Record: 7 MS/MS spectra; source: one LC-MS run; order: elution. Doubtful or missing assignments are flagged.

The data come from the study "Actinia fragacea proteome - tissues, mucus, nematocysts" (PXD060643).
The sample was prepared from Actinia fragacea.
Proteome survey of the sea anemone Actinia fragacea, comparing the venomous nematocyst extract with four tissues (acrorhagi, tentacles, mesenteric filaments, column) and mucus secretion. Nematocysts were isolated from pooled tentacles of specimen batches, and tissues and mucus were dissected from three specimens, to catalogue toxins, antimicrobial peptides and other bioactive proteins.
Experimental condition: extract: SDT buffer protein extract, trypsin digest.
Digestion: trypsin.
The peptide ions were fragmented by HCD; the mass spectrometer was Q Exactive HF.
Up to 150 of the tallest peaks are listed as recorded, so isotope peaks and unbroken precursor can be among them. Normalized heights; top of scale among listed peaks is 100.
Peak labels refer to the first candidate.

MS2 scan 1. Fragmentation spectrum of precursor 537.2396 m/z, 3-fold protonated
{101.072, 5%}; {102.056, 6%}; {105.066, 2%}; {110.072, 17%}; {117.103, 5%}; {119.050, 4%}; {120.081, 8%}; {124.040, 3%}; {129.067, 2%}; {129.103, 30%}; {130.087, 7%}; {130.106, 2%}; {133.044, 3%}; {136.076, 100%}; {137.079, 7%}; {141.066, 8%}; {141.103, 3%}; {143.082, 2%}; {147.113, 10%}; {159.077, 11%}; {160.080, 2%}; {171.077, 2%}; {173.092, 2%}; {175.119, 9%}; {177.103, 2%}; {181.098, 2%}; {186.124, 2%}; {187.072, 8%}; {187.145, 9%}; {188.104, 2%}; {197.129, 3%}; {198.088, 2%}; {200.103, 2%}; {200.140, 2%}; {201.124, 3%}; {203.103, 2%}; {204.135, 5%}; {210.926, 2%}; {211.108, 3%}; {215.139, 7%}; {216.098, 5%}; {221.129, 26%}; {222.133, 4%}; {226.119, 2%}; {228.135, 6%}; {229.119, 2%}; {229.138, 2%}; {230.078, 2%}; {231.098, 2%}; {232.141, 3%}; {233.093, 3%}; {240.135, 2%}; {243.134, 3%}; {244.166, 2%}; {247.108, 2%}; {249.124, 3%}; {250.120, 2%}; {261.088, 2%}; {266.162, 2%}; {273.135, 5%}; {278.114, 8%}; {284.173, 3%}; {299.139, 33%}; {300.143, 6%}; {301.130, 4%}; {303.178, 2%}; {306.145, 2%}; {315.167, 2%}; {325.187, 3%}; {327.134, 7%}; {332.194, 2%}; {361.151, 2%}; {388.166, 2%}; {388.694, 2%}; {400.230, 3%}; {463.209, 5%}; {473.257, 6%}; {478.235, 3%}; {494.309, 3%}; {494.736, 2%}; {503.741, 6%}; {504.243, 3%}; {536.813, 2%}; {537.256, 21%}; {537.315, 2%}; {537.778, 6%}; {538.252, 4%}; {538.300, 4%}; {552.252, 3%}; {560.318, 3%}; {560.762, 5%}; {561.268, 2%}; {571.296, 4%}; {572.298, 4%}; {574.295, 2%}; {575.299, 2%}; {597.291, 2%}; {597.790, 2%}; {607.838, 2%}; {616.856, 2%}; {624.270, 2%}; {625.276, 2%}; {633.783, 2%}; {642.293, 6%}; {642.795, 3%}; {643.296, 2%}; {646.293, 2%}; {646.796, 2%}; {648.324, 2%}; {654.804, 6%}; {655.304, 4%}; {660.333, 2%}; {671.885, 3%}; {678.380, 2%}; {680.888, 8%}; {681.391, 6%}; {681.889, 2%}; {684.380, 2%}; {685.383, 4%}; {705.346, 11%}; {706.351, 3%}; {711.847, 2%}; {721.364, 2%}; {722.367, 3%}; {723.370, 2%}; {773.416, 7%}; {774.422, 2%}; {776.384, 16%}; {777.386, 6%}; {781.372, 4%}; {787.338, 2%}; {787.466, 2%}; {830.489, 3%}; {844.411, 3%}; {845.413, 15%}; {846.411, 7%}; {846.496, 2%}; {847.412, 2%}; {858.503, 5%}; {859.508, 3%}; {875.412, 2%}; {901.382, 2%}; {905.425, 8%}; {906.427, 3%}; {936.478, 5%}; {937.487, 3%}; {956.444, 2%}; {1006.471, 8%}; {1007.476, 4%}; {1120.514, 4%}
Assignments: {"175.119": "y(1)", "303.178": "y(2)", "463.209": "y(3)", "648.324": "y(4)", "705.346": "y(5)", "776.384": "y(6)", "388.694": "y(6)^2", "905.425": "y(7)", "1006.471": "y(8)", "503.741": "y(8)^2", "1120.514": "y(9)", "560.762": "y(9)^2", "642.293": "y(10)^2", "327.134": "b(2)", "494.736": "y(8)-18^2", "552.252": "y(9)-17^2", "633.783": "y(10)-17^2", "299.139": "a(2)", "101.072": "imm Q", "102.056": "imm E", "133.044": "imm C(cam)", "136.076": "imm Y", "137.079": "imm Y isotope", "300.143": "a(2) isotope", "504.243": "y(8)^2 isotope", "561.268": "y(9)^2 isotope", "642.795": "y(10)^2 isotope", "643.296": "y(10)^2 2nd isotope", "706.351": "y(5) isotope", "777.386": "y(6) isotope", "906.427": "y(7) isotope", "1007.476": "y(8) isotope"}
Rank 1: YYYNTEAGK(+57.02)C(+57.02)QR - medium

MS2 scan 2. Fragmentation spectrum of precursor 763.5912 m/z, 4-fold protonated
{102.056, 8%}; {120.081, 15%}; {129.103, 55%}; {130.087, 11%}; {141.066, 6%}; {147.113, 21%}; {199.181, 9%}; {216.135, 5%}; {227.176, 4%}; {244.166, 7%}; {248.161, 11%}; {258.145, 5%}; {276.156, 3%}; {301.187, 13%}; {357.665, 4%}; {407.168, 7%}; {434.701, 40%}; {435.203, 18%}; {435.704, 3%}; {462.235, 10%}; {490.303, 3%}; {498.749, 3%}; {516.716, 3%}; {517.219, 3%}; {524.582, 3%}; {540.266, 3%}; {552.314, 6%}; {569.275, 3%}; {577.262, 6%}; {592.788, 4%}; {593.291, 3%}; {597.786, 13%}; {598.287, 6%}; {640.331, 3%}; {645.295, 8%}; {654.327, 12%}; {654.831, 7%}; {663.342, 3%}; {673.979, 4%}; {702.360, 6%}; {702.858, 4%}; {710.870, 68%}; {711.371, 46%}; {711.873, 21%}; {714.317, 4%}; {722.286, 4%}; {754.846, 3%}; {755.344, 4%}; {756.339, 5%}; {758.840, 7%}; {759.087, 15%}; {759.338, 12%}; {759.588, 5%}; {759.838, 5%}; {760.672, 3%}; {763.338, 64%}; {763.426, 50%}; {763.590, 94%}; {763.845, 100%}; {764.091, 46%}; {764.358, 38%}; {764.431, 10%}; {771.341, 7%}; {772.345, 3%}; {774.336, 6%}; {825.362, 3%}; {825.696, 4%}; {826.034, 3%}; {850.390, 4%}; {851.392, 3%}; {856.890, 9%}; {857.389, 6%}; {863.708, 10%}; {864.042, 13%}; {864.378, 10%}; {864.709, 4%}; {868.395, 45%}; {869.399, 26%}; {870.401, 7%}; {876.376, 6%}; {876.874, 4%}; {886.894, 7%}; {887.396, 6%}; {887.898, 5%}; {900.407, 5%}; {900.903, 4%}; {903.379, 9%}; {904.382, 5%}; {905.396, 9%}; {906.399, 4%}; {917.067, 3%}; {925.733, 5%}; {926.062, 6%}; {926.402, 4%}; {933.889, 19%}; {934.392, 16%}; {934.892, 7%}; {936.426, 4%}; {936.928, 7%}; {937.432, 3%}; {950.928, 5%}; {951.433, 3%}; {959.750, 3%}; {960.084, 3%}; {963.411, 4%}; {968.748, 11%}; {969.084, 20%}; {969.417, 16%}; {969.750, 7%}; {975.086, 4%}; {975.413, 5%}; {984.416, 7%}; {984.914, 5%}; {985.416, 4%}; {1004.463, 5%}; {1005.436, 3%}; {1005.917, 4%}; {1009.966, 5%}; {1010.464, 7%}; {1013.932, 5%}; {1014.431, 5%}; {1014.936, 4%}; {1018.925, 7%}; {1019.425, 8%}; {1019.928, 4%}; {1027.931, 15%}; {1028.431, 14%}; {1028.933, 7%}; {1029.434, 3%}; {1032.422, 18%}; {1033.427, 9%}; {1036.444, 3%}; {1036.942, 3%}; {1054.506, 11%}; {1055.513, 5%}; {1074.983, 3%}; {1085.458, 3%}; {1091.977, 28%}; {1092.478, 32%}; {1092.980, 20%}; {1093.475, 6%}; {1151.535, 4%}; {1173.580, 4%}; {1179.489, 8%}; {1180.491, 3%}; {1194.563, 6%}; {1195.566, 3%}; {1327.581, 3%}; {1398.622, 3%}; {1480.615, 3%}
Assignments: {"147.113": "y(1)", "276.156": "y(2)", "462.235": "y(3)", "577.262": "y(4)", "714.317": "y(5)", "357.665": "y(5)^2", "771.341": "y(6)", "868.395": "y(7)", "434.701": "y(7)^2", "498.749": "y(8)^2", "592.788": "y(10)^2", "886.894": "y(15)^2", "936.426": "y(16)^2", "1009.966": "y(17)^2", "645.295": "b(6)", "774.336": "b(7)", "903.379": "b(8)", "1032.422": "b(9)", "516.716": "b(9)^2", "1179.489": "b(10)", "1480.615": "b(13)", "876.376": "b(15)^2", "933.889": "b(16)^2", "984.416": "b(17)^2", "1027.931": "b(18)^2", "1091.977": "b(19)^2", "760.672": "b(20)^3", "825.362": "b(22)^3", "863.708": "b(23)^3", "925.733": "b(24)^3", "968.748": "b(25)^3", "129.103": "y(1)-18", "130.087": "y(1)-17", "258.145": "y(2)-18", "850.390": "y(7)-18", "1018.925": "b(18)-18^2", "758.840": "precursor-18^4", "759.087": "precursor-17^4", "763.338": "precursor^4", "216.135": "internal SK", "407.168": "internal PGHD", "722.286": "internal PGHDWE", "102.056": "imm E", "120.081": "imm F", "435.203": "y(7)^2 isotope", "435.704": "y(7)^2 2nd isotope", "517.219": "b(9)^2 isotope", "593.291": "y(10)^2 isotope", "759.338": "precursor-17^4 isotope", "759.588": "precursor-17^4 2nd isotope", "759.838": "precursor-17^4 3rd isotope", "763.590": "precursor^4 isotope", "763.845": "precursor^4 2nd isotope", "764.091": "precursor^4 3rd isotope", "772.345": "y(6) isotope", "825.696": "b(22)^3 isotope", "826.034": "b(22)^3 2nd isotope", "851.392": "y(7)-18 isotope", "864.042": "b(23)^3 isotope", "864.378": "b(23)^3 2nd isotope", "864.709": "b(23)^3 3rd isotope", "869.399": "y(7) isotope", "870.401": "y(7) 2nd isotope", "876.874": "b(15)^2 isotope", "887.396": "y(15)^2 isotope", "887.898": "y(15)^2 2nd isotope", "904.382": "b(8) isotope", "926.062": "b(24)^3 isotope", "926.402": "b(24)^3 2nd isotope", "934.392": "b(16)^2 isotope", "934.892": "b(16)^2 2nd isotope", "936.928": "y(16)^2 isotope", "937.432": "y(16)^2 2nd isotope", "969.084": "b(25)^3 isotope", "969.417": "b(25)^3 2nd isotope", "969.750": "b(25)^3 3rd isotope", "984.914": "b(17)^2 isotope", "985.416": "b(17)^2 2nd isotope", "1010.464": "y(17)^2 isotope", "1019.425": "b(18)-18^2 isotope", "1019.928": "b(18)-18^2 2nd isotope", "1028.431": "b(18)^2 isotope", "1028.933": "b(18)^2 2nd isotope", "1029.434": "b(18)^2 3rd isotope", "1033.427": "b(9) isotope", "1092.478": "b(19)^2 isotope", "1092.980": "b(19)^2 2nd isotope", "1093.475": "b(19)^2 3rd isotope", "1180.491": "b(10) isotope"}
Rank 1: STNRADEEEFVSDRDDTSKPGHDWEK via the M+1 peak - high

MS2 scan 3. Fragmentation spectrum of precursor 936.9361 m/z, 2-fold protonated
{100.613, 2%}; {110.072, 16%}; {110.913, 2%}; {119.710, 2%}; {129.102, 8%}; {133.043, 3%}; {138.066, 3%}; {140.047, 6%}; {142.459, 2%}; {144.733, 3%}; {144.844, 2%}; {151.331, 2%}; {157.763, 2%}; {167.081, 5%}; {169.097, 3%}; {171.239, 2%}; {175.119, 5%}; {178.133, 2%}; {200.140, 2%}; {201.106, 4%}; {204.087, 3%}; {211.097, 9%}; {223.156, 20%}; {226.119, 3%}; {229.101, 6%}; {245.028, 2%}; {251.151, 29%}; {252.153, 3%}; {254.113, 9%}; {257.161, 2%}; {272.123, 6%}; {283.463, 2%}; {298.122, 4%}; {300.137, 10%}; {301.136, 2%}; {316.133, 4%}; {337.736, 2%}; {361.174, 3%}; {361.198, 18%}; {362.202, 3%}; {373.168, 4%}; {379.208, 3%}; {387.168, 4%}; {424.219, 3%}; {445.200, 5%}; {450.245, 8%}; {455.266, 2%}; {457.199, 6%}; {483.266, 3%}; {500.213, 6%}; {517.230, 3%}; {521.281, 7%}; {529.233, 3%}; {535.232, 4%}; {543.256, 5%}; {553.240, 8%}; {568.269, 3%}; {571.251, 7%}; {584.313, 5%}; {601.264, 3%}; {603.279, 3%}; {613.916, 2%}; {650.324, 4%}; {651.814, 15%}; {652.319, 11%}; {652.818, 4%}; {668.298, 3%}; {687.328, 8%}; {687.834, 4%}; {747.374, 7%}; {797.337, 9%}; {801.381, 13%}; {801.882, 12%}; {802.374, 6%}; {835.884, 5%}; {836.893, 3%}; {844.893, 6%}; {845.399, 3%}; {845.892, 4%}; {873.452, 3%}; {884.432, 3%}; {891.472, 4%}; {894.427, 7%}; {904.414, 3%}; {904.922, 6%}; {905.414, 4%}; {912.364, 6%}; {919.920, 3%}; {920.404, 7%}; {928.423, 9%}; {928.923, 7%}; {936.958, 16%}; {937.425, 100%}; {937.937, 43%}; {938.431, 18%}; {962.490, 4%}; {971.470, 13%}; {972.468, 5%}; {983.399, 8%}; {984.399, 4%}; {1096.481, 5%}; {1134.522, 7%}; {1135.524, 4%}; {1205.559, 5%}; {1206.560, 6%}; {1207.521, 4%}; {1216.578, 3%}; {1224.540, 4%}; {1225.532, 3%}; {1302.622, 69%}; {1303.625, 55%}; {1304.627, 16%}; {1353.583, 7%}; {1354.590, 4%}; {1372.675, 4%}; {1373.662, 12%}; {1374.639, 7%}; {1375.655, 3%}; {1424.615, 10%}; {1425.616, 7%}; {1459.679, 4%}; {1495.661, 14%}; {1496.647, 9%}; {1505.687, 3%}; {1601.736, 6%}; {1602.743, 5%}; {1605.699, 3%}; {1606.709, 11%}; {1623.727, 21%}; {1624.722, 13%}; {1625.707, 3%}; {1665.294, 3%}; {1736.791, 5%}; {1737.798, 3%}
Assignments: {"175.119": "y(1)", "483.266": "y(5)", "584.313": "y(6)", "747.374": "y(7)", "884.432": "y(8)", "971.470": "y(9)", "1134.522": "y(10)", "1205.559": "y(11)", "603.279": "y(11)^2", "1302.622": "y(12)", "651.814": "y(12)^2", "1373.662": "y(13)", "687.328": "y(13)^2", "801.381": "y(15)^2", "844.893": "y(16)^2", "272.123": "b(3)", "500.213": "b(5)", "571.251": "b(6)", "668.298": "b(7)", "1601.736": "b(16)", "835.884": "y(16)-18^2", "167.081": "b(2)-18", "254.113": "b(3)-18", "553.240": "b(6)-18", "543.256": "a(6)", "928.423": "precursor-17^2", "298.122": "internal SPM-18", "300.137": "internal PMA", "316.133": "internal SPM", "387.168": "internal SPMA", "110.072": "imm H", "652.319": "y(12)^2 isotope", "652.818": "y(12)^2 2nd isotope", "687.834": "y(13)^2 isotope", "801.882": "y(15)^2 isotope", "845.399": "y(16)^2 isotope", "928.923": "precursor-17^2 isotope", "972.468": "y(9) isotope", "1135.524": "y(10) isotope", "1206.560": "y(11) isotope", "1303.625": "y(12) isotope", "1304.627": "y(12) 2nd isotope", "1602.743": "b(16) isotope"}
Rank 1: PSSPMAPAYSHYTGGPPR - high

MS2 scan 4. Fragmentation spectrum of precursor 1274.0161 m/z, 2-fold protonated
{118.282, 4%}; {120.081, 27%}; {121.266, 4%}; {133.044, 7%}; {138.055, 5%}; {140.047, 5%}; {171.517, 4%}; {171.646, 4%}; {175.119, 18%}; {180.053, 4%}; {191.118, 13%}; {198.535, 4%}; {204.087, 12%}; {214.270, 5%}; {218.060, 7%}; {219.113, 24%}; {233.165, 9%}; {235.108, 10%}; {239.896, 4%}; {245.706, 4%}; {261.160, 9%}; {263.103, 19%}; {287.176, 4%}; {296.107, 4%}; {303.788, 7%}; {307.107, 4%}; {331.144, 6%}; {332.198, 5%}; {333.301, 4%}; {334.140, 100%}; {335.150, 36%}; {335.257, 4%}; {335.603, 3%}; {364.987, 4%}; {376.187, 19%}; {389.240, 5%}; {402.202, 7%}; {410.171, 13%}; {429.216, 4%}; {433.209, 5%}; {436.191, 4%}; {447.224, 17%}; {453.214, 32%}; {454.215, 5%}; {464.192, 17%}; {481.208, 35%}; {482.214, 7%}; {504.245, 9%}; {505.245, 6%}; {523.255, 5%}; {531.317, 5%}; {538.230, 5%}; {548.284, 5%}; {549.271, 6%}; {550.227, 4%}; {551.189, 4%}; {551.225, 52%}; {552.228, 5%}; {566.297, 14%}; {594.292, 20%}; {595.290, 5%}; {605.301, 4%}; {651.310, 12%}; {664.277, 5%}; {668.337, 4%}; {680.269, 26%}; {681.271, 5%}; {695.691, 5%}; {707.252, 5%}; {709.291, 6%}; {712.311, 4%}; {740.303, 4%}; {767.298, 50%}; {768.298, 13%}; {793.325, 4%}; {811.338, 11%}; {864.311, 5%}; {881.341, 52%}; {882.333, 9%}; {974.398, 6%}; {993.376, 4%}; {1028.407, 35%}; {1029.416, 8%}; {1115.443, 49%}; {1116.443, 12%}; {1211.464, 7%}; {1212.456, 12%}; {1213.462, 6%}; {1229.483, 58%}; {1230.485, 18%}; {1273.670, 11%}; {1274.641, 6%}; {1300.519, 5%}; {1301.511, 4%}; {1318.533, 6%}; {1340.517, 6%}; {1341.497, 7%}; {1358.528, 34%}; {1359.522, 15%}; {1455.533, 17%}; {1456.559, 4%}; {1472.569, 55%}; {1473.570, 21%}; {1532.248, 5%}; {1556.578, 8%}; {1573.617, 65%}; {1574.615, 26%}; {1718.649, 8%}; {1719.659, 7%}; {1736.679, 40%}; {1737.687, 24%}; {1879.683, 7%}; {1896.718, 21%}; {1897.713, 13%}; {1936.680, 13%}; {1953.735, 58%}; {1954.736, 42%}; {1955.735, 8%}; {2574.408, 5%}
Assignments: nothing assigned
Rank 1: no reliable match

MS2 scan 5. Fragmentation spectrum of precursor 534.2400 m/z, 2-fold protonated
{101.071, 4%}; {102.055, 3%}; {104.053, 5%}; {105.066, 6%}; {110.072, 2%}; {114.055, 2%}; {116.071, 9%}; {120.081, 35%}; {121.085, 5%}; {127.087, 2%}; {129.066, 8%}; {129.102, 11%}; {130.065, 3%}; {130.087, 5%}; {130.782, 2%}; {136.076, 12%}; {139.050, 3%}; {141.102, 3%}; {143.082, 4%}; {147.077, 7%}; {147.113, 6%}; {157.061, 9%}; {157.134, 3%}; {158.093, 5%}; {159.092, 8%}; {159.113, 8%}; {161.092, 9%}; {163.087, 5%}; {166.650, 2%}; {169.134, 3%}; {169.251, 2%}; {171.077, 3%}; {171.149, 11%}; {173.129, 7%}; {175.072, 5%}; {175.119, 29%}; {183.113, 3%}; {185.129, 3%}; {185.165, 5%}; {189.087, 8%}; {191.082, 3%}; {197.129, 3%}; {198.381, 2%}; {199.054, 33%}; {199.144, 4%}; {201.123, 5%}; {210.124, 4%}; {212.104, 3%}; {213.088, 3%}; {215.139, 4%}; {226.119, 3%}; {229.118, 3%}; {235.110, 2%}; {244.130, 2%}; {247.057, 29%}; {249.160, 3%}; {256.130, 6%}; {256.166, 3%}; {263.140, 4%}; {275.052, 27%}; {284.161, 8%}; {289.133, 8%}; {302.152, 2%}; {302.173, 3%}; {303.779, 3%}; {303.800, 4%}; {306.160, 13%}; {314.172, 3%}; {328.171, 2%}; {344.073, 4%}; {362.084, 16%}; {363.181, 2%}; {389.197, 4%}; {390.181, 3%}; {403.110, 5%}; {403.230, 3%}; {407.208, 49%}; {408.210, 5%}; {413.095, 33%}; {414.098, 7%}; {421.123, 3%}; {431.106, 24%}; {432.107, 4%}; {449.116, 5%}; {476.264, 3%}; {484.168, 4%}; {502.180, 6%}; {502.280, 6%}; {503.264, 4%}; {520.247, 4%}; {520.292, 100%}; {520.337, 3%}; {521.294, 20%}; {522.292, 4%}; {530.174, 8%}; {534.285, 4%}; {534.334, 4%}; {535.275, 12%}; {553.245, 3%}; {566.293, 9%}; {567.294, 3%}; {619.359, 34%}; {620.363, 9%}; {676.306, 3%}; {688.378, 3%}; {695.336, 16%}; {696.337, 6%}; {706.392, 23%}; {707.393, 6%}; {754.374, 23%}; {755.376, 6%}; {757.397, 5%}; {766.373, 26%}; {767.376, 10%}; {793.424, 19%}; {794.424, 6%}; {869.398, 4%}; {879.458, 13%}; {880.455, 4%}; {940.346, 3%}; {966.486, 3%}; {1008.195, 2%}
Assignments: {"175.119": "y(1)", "306.160": "y(2)", "407.208": "y(3)", "520.292": "y(4)", "619.359": "y(5)", "706.392": "y(6)", "793.424": "y(7)", "275.052": "b(2)", "362.084": "b(3)", "449.116": "b(4)", "158.093": "y(1)-17", "289.133": "y(2)-17", "389.197": "y(3)-18", "390.181": "y(3)-17", "502.280": "y(4)-18", "503.264": "y(4)-17", "688.378": "y(6)-18", "344.073": "b(3)-18", "431.106": "b(4)-18", "530.174": "b(5)-18", "247.057": "a(2)", "421.123": "a(4)", "147.077": "internal SS-28", "157.061": "internal SS-18", "175.072": "internal SS", "197.129": "internal LT-18", "215.139": "internal LT", "104.053": "imm M", "408.210": "y(3) isotope", "432.107": "b(4)-18 isotope", "521.294": "y(4) isotope", "620.363": "y(5) isotope", "707.393": "y(6) isotope", "794.424": "y(7) isotope"}
Rank 1: C(+39.99)MSSVLTMR - medium

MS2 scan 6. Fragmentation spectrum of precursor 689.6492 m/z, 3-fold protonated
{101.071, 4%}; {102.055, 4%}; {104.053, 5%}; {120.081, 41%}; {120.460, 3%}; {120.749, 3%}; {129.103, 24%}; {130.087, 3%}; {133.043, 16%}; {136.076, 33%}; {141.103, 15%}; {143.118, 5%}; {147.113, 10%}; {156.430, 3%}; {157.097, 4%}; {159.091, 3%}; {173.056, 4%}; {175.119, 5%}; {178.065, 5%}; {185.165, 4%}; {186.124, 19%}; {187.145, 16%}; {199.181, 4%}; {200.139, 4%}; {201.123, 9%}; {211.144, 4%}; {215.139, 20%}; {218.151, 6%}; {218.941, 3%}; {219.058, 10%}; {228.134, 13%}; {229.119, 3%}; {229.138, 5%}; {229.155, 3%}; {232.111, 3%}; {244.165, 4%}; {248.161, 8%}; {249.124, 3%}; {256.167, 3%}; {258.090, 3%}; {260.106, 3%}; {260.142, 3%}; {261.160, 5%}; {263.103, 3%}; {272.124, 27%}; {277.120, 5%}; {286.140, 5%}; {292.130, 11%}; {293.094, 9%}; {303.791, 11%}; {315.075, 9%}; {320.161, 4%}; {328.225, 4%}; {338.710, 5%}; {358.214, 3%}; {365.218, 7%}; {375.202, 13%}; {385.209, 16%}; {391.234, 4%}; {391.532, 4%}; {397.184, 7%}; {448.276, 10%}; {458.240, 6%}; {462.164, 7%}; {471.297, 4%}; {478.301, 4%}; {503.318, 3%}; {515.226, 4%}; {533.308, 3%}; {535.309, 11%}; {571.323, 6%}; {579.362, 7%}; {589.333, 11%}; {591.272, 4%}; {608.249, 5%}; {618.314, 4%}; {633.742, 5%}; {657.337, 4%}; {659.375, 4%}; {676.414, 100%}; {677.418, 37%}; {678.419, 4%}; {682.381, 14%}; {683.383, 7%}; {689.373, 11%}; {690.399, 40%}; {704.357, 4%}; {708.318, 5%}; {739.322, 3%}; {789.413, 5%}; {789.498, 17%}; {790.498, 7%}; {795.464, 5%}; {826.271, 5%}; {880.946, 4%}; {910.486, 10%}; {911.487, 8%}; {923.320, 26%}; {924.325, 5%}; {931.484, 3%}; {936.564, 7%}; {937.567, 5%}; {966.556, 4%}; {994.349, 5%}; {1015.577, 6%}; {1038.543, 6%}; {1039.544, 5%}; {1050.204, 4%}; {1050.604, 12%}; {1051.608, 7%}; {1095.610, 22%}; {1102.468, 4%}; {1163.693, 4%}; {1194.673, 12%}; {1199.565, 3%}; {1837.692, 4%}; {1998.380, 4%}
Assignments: {"147.113": "y(1)", "248.161": "y(2)", "448.276": "y(4)", "535.309": "y(5)", "682.381": "y(6)", "795.464": "y(7)", "910.486": "y(8)", "1038.543": "y(10)", "157.097": "b(2)", "320.161": "b(3)", "608.249": "b(5)", "130.087": "y(1)-17", "129.103": "a(2)", "101.071": "imm Q", "120.081": "imm F", "133.043": "imm C(cam)", "136.076": "imm Y", "683.383": "y(6) isotope", "911.487": "y(8) isotope", "1039.544": "y(10) isotope"}
Rank 1: GVYQC(+57.02)VC(+57.02)C(+57.02)GADLFSSLTK via the M+2 peak - high

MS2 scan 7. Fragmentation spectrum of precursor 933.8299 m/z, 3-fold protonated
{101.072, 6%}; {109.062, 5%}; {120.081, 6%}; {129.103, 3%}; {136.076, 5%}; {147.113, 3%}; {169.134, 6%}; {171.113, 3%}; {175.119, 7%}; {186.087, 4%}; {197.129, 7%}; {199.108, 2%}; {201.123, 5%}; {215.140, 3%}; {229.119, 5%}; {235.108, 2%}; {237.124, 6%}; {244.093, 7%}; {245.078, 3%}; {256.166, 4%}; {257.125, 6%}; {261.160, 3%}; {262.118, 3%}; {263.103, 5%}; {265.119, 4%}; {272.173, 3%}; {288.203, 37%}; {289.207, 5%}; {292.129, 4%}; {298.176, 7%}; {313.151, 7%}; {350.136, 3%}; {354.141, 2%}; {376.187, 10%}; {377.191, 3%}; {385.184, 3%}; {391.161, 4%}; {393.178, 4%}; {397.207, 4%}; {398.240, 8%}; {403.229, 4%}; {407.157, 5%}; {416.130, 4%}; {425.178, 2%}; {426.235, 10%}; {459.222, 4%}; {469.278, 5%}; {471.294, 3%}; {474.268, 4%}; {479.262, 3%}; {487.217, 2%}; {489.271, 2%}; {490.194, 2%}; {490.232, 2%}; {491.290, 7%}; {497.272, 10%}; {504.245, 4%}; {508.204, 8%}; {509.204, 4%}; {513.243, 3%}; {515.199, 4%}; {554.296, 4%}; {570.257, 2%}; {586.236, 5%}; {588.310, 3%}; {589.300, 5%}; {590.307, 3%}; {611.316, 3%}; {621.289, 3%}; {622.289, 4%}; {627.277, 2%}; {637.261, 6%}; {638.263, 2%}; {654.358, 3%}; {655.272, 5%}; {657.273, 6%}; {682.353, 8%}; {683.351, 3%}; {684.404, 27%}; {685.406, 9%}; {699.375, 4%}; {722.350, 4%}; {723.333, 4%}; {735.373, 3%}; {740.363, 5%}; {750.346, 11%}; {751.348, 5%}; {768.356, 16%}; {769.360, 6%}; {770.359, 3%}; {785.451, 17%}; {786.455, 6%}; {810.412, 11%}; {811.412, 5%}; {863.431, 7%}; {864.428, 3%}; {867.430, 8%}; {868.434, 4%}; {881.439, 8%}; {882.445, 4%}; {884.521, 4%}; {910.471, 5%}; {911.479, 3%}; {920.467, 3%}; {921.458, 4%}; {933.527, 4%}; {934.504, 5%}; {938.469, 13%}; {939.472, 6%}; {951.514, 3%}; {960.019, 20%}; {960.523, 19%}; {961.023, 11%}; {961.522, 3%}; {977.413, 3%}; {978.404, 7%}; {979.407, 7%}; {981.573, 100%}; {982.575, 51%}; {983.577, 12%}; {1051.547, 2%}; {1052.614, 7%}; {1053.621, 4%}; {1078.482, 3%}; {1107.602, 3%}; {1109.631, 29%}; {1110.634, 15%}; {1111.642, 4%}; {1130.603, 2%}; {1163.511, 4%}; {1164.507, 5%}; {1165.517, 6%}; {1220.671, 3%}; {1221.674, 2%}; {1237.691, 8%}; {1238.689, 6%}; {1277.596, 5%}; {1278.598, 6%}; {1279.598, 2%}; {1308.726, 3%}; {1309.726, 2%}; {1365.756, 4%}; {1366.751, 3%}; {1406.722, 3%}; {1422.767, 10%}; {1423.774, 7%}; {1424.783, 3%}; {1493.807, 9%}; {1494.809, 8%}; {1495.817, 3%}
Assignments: {"175.119": "y(1)", "288.203": "y(2)", "403.229": "y(3)", "474.268": "y(4)", "684.404": "y(6)", "785.451": "y(7)", "884.521": "y(8)", "981.573": "y(9)", "491.290": "y(9)^2", "1052.614": "y(10)", "1109.631": "y(11)", "1237.691": "y(12)", "1308.726": "y(13)", "1365.756": "y(14)", "1422.767": "y(15)", "1493.807": "y(16)", "960.019": "y(21)^2", "265.119": "b(2)", "393.178": "b(3)", "508.204": "b(4)", "655.272": "b(5)", "768.356": "b(6)", "881.439": "b(7)", "1220.671": "y(12)-17", "951.514": "y(21)-17^2", "490.194": "b(4)-18", "637.261": "b(5)-18", "750.346": "b(6)-18", "863.431": "b(7)-18", "237.124": "a(2)", "627.277": "a(5)", "740.363": "a(6)", "169.134": "internal PV-28", "171.113": "internal GI", "186.087": "internal QG", "197.129": "internal PV", "199.108": "internal PT", "201.123": "internal VT", "229.119": "internal DI", "235.108": "internal DF-28", "244.093": "internal QD", "257.125": "internal GAQ", "261.160": "internal FL", "263.103": "internal DF", "292.129": "internal YQ", "298.176": "internal PVT", "313.151": "internal PTGG", "376.187": "internal DFL", "391.161": "internal QDF", "397.207": "internal PIAD", "407.157": "internal YQD", "426.235": "internal PTGGI", "471.294": "internal FLIP", "489.271": "internal DFLI", "497.272": "internal PTGGIA", "504.245": "internal QDFL", "101.072": "imm Q", "120.081": "imm F", "136.076": "imm Y", "289.207": "y(2) isotope", "377.191": "internal DFL isotope", "509.204": "b(4) isotope", "638.263": "b(5)-18 isotope", "685.406": "y(6) isotope", "751.348": "b(6)-18 isotope", "769.360": "b(6) isotope", "770.359": "b(6) 2nd isotope", "786.455": "y(7) isotope", "864.428": "b(7)-18 isotope", "882.445": "b(7) isotope", "960.523": "y(21)^2 isotope", "961.023": "y(21)^2 2nd isotope", "961.522": "y(21)^2 3rd isotope", "982.575": "y(9) isotope", "983.577": "y(9) 2nd isotope", "1053.621": "y(10) isotope", "1110.634": "y(11) isotope", "1111.642": "y(11) 2nd isotope", "1221.674": "y(12)-17 isotope", "1238.689": "y(12) isotope", "1309.726": "y(13) isotope", "1366.751": "y(14) isotope", "1423.774": "y(15) isotope", "1424.783": "y(15) 2nd isotope", "1494.809": "y(16) isotope", "1495.817": "y(16) 2nd isotope"}
Rank 1: TYQDFLIPTGGIAGGAQGAPVTPIADIR - medium